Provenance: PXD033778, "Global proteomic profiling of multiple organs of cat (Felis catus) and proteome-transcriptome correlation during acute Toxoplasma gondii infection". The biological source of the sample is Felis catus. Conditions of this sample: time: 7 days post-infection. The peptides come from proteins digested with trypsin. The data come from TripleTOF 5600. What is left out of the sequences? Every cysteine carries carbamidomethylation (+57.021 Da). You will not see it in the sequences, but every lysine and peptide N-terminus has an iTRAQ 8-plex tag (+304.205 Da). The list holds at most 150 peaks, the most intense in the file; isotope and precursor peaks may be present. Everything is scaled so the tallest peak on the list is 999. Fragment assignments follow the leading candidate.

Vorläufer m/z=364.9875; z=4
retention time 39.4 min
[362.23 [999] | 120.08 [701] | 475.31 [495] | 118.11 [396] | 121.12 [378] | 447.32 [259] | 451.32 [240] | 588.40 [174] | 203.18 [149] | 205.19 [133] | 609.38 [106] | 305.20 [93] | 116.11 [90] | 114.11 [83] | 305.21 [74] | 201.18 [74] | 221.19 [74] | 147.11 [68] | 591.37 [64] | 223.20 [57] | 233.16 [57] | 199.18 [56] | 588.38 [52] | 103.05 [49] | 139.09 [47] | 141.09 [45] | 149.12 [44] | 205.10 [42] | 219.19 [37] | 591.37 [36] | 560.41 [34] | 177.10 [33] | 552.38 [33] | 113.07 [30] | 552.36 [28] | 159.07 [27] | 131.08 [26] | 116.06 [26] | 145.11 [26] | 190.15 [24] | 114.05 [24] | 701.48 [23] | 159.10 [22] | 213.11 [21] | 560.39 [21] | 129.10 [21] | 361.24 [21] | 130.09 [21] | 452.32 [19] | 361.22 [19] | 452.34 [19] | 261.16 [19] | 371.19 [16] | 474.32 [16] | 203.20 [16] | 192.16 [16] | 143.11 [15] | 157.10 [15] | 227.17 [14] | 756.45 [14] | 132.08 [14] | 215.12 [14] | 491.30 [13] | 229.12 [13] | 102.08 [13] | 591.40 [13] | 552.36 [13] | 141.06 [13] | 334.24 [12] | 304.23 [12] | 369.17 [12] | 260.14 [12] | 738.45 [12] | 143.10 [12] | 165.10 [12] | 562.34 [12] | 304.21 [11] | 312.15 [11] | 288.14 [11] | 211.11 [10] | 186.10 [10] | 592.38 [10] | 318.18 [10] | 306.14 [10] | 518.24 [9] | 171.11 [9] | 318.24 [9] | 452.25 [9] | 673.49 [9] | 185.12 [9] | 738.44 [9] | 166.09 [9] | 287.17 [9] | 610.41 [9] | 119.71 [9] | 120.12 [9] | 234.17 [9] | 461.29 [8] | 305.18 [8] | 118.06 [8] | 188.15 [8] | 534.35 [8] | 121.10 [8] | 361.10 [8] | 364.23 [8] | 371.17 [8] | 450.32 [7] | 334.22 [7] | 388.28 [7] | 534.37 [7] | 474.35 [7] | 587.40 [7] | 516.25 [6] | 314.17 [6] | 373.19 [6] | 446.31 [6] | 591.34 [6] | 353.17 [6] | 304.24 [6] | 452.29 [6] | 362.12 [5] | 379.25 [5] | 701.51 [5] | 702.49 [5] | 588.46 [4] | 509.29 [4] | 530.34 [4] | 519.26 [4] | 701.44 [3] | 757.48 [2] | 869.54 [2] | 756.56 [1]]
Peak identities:
m/z 362.23: b1
m/z 475.31: b2
m/z 118.11: reporter ion
m/z 121.12: reporter ion
m/z 447.32: a2
m/z 451.32: y1
m/z 588.40: b3
m/z 609.38: y3
m/z 116.11: reporter ion
m/z 114.11: reporter ion
m/z 305.21: tag ion
m/z 591.37: y3-H2O
m/z 199.18: int(IL-CO)
m/z 205.10: int(FG)
m/z 560.41: a3
m/z 177.10: int(FG-CO)
m/z 159.07: int(GT)
m/z 131.08: int(GT-CO)
m/z 701.48: b4
m/z 452.32: y1 M+1
m/z 227.17: int(IL)
m/z 756.45: y4
m/z 552.36: y2
m/z 141.06: int(GT-H2O)
m/z 334.24: a1
m/z 738.45: y4-H2O
m/z 592.38: y3-H2O M+1
m/z 306.14: int(FGT)
m/z 120.12: reporter ion
m/z 534.35: y2-H2O
m/z 869.54: y5
Assignment: GILLFGTK, secure, 99%
Modifications: only the fixed ones
Chemical formula: C55[13C]14H117N15[15N]2O16
Theoretical neutral mass: 1455.9275 Da
Error: -4.5 ppm
Intensity explained: 58%
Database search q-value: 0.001
From protein: Very long-chain specific acyl-CoA dehydrogenase, mitochondrial (ACADVL, A0ABI7XNW4)
Residues: 188-195